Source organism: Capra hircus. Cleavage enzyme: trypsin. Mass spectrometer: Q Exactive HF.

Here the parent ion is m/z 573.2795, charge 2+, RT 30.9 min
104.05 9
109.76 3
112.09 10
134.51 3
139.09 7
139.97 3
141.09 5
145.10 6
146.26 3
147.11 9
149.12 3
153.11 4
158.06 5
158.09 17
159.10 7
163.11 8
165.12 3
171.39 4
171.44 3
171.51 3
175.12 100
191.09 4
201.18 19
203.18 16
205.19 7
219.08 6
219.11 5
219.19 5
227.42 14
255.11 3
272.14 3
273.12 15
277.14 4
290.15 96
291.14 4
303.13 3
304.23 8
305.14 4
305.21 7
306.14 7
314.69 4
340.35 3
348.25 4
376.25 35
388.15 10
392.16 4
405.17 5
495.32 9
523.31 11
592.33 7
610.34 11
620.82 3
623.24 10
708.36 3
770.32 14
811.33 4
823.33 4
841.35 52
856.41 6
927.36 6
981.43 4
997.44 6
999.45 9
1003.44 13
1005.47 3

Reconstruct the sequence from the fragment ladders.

Given a precursor m/z of 573.2795 and a charge of 2+, the neutral mass equals 1144.544 Da.

y series read C-terminus first; origin at water plus a proton (19.018):
y1 175.12: +156.10 = R
y2 290.15: +115.03 = D
y3 405.17: +115.02 = D
y5 623.24: +218.07 = tentatively A + M(+15.99), or M + S, order unknown
y6 770.32: +147.08 = F
Final y -> MH+: 375.23 = A with the terminal +304.21

Reading the b ions from the N-terminus, with a proton (1.007) as the start:
b1 376.25: +375.24 = A with the terminal +304.21
b2 523.31: +147.06 = F
b3 610.34: +87.03 = S
b5 856.41: +246.07 = tentatively D + M, order unknown
Subtracting water and the last b ion from MH+: 271.13 = tentatively D + R, order unknown

b 610.34 plus y 405.17 differs from the neutral mass plus two protons by 131.05 = M

The spectrum is assigned to [+304.2054]-AFSMDDR, calculated mass 1144.549 Da.

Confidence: very high
Fragment assignments: M immonium = 104.05, R-NH3 immonium = 112.09, y1-NH3 = 158.09, y1 = 175.12, int(SM-CO) = 191.09, int(SM) = 219.08, y2-H2O = 272.14, y2-NH3 = 273.12, y2 = 290.15, y5-H2O^2 = 303.13, a1 = 348.25, b1 = 376.25, y3-NH3 = 388.15, y3 = 405.17, a2 = 495.32, b2 = 523.31, b3-H2O = 592.33, b3 = 610.34, y5 = 623.24, y6 = 770.32, b5 = 856.41